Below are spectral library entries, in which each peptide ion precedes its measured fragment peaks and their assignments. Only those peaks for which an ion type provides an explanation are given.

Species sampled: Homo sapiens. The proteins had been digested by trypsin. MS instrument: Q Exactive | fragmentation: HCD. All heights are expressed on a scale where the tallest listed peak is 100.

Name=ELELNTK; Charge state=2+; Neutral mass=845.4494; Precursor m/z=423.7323
(102.055,54) [a1]
(129.102,44) [y1-H2O]
(130.086,20) [y1-NH3]
(147.113,36) [y1]
(188.103,6) [internal NT-CO]
(215.139,71) [a2]
(216.098,10) [internal NT]
(225.123,43) [b2-H2O]
(228.134,9) [internal LN]
(230.150,12) [y2-H2O]
(243.134,18) [b2]
(248.160,54) [y2]
(329.182,4) [internal LNT]
(339.165,13) [internal ELN-H2O]
(344.192,11) [y3-H2O]
(345.175,28) [y3-NH3]
(354.165,13) [b3-H2O]
(357.176,7) [internal ELN]
(362.203,65) [y3]
(457.276,8) [y4-H2O]
(458.261,7) [y4-NH3]
(475.286,75) [y4]
(586.318,69) [y5-H2O]
(604.328,100) [y5]
(717.413,8) [y6]
END
Conf.: 99%

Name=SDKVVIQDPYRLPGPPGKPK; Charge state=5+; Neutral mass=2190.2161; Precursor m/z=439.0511
(101.071,14) [immonium Q]
(129.102,66) [y1-H2O]
(147.112,11) [y1]
(155.081,10) [internal PG]
(186.124,8) [internal GK]
(203.066,5) [b2]
(226.155,18) [y2-H2O]
(242.150,6) [internal IQ]
(244.092,14) [internal QD]
(244.165,54) [y2]
(283.176,25) [internal PGK]
(312.197,19) [y6^2]
(313.150,10) [b3-H2O]
(327.238,6) [internal KVV]
(331.161,15) [b3]
(380.229,16) [internal PPGK]
(389.235,7) [y8^2]
(412.218,28) [b4-H2O]
(417.224,12) [internal PYR]
(429.282,10) [y4]
(430.229,55) [b4]
(436.258,21) [y12^3]
(501.302,13) [a5]
(511.284,21) [b5-H2O]
(523.828,5) [y10^2]
(526.334,100) [y5]
(529.297,79) [b5]
(534.302,7) [internal PGPPGK]
(605.357,17) [y11^2]
(623.386,17) [y6]
(642.380,19) [b6]
(653.884,49) [y12^2]
(680.407,14) [y7]
(684.381,58) [internal PYRLPG]
(711.398,11) [y13^2]
(766.913,6) [y14-NH3^2]
(767.417,7) [y14-NH3^2+i]
(777.460,7) [y8]
END
Conf.: 99%

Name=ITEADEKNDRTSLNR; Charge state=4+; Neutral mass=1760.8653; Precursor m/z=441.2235
(102.055,15) [immonium E]
(112.087,4) [immonium R-NH3]
(159.076,5) [internal AD-CO]
(175.119,18) [y1]
(187.071,5) [internal AD]
(187.144,11) [a2]
(203.102,45) [internal TE-CO]
(213.087,6) [internal TE-H2O]
(215.139,16) [b2]
(231.097,30) [internal TE]
(373.716,15) [y6^2]
(411.549,6) [y10^3]
(431.230,5) [y7^2]
(449.891,6) [y11^3]
(473.571,18) [y12^3]
(488.252,27) [y8^2]
(516.585,5) [y13^3]
(550.267,14) [y14^3]
(552.299,29) [y9^2]
(590.325,9) [y5]
(607.815,7) [y10-H2O^2]
(608.312,10) [y10-NH3^2]
(616.820,44) [y10^2]
(665.822,6) [y11-NH3^2]
(674.333,46) [y11^2]
(700.846,9) [y12-H2O^2]
(701.342,13) [y12-NH3^2]
(709.851,100) [y12^2]
(765.367,7) [y13-H2O^2]
(774.373,14) [y13^2]
END
Conf.: 99%

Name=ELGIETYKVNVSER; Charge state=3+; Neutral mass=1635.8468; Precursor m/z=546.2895
(102.055,14) [a1]
(136.076,21) [immonium Y]
(143.118,70) [internal LG-CO]
(171.113,17) [internal LG]
(175.119,21) [y1]
(203.103,5) [internal ET-CO]
(213.087,10) [internal ET-H2O]
(215.139,75) [a2]
(225.123,28) [b2-H2O]
(231.097,6) [internal ET]
(237.123,14) [y4-NH3^2]
(243.134,14) [b2]
(282.145,4) [b3-H2O]
(292.165,16) [internal YK]
(300.155,15) [b3]
(304.161,3) [y2]
(374.166,3) [y3-NH3]
(391.193,24) [y3]
(395.229,6) [b4-H2O]
(401.203,4) [internal GIET]
(407.723,3) [y7-NH3^2]
(416.237,26) [y7^2]
(490.261,16) [y4]
(492.281,3) [internal TYKV]
(497.769,21) [y8^2]
(539.288,4) [y9-H2O^2]
(539.779,4) [y9-NH3^2]
(548.292,29) [y9^2]
(587.275,5) [y5-NH3]
(603.808,51) [y10-H2O^2]
(604.305,100) [y5]
(612.813,55) [y10^2]
(669.358,6) [y11^2]
(688.860,6) [y12-H2O^2]
(697.866,46) [y12^2]
(703.372,95) [y6]
(814.442,5) [y7-NH3]
(831.466,50) [y7]
(994.530,27) [y8]
(1095.576,14) [y9]
(1224.618,9) [y10]
END
Conf.: 99%